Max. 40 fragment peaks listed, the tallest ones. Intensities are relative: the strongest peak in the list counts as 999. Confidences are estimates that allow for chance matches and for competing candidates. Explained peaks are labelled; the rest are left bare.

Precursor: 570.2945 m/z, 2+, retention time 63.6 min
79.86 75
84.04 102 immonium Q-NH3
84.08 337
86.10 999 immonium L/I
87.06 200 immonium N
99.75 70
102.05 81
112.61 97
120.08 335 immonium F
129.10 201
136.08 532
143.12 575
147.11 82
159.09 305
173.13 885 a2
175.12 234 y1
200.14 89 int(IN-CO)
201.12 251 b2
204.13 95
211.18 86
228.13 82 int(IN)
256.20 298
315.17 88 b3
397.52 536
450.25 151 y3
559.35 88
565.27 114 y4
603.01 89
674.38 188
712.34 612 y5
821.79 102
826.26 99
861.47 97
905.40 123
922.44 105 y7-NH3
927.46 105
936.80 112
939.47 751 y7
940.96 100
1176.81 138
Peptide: SINLFDFQR (0.99)
Modifications: none
Error: -2.3 ppm
Explained intensity: 52%
Backbone bonds with an ion: 6 of 8
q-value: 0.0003
Source protein: Putative fbxl20 (A0A3Q0KJI4)
Location: 73-81
Order taken from the database: S1-I2, F7-Q8

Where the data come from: Derived from Schistosoma mansoni. Sample details: material: esophageal fragment of adult worm; time: adult, 45 days after mouse infection. Digest: trypsin. Acquisition was done on Q Exactive HF.